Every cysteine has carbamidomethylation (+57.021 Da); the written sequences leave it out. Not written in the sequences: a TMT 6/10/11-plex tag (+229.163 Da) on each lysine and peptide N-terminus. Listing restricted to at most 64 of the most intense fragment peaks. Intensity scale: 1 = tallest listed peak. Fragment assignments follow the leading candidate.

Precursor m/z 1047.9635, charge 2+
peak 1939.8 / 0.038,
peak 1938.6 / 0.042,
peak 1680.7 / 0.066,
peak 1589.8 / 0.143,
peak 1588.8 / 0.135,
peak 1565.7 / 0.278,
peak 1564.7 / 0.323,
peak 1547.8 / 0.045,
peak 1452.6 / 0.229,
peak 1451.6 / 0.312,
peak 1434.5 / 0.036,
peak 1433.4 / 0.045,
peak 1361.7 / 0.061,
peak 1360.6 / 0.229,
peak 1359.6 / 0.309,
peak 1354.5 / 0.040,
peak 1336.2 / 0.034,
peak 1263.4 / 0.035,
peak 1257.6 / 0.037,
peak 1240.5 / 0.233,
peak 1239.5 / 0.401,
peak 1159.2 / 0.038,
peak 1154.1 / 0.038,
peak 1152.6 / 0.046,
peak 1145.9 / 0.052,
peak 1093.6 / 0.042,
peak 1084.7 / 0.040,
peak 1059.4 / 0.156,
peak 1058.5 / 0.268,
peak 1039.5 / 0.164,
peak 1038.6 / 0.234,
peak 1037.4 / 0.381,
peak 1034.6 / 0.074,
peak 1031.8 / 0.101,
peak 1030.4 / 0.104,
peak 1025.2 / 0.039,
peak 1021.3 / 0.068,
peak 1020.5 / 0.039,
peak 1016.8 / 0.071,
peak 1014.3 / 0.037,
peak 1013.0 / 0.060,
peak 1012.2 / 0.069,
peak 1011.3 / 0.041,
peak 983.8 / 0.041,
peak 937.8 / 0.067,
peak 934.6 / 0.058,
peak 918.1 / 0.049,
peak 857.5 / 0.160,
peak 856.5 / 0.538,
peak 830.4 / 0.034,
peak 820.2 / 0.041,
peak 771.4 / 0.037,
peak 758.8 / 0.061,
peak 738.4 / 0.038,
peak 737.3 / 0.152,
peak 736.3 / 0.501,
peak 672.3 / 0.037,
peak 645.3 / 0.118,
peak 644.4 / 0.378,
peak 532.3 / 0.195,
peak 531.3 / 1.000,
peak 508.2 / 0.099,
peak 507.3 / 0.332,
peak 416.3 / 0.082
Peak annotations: 416.3 -> b1, 507.3 -> y5, 508.2 -> y5 13C, 531.3 -> b2, 532.3 -> b2 13C, 644.4 -> b3, 645.3 -> b3 13C, 736.3 -> y7, 737.3 -> y7 13C, 856.5 -> b5, 857.5 -> b5 13C, 1020.5 -> y9-NH3, 1030.4 -> a7, 1037.4 -> y9, 1058.5 -> b7, 1059.4 -> b7 13C, 1152.6 -> y10, 1239.5 -> y11, 1240.5 -> y11 13C, 1354.5 -> y12, 1359.6 -> b9, 1360.6 -> b9 13C, 1451.6 -> y13, 1452.6 -> y13 13C, 1547.8 -> y14-NH3, 1564.7 -> y14, 1565.7 -> y14 13C, 1588.8 -> b11, 1589.8 -> b11 13C
Best candidate: WDLPDSDWDNDSSSAR [very high, 99%]
Elemental formula: C86[13C]4H128N23[15N]O34; Theoretical neutral mass: 2093.9129 Da; Precursor error: -0.2 ppm; Share of listed intensity explained: 78%; Bond coverage: 9 of 15; Organism: Homo sapiens; Neutral mass: 2093.912 Da

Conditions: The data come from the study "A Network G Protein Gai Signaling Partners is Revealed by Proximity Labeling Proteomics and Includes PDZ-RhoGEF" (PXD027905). Sample source (organism): Homo sapiens. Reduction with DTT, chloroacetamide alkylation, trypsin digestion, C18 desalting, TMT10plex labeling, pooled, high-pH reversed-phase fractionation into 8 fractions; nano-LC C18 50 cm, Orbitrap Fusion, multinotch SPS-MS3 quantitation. Proteolysis was carried out with trypsin. Spectra were acquired by CID fragmentation; the instrument was Orbitrap Fusion. Expect fragment mass errors of up to 0.5 m/z.